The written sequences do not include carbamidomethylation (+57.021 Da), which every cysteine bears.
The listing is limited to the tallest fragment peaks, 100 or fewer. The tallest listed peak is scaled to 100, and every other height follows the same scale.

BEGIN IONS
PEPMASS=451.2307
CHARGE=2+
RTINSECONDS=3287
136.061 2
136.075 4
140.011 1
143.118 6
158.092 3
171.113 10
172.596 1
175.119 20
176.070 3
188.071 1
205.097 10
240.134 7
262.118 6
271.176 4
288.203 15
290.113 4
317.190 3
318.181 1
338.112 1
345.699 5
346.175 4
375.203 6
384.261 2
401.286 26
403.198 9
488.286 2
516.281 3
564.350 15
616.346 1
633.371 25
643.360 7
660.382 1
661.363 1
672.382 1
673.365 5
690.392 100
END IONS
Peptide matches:
  LGS(ph)YLIR (99%)
Modifications: phosphorylation on S3
Monoisotopic mass: 900.4470 Da
Matched intensity: 82%
Backbone bonds with an ion: 5 of 6
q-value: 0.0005
Species: Mus musculus
Order not fixed by the main ion series: L1-G2
Marked peaks: 136.075 is imm Y, 143.118 is a_2, 158.092 is y_1-17, 171.113 is b_2, 175.119 is y_1, 240.134 is b_3-98, 271.176 is y_2-17, 288.203 is y_2, 317.190 is y_5-98^2+, 338.112 is b_3, 345.699 is y_6-98^2+, 384.261 is y_3-17, 401.286 is y_3, 403.198 is b_4-98, 516.281 is b_5-98, 564.350 is y_4, 633.371 is y_5-98, 690.392 is y_6-98

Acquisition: The sample was sourced from Mus musculus. Recorded for this sample: material: CD11b+ myeloid bone marrow cells; genotype: Ptpn11 D61G heterozygous; time: 2 h; medium: serum-free medium; extract: TiO2-enriched phosphopeptides. The protease used was trypsin. For these measurements the instrument was Q Exactive.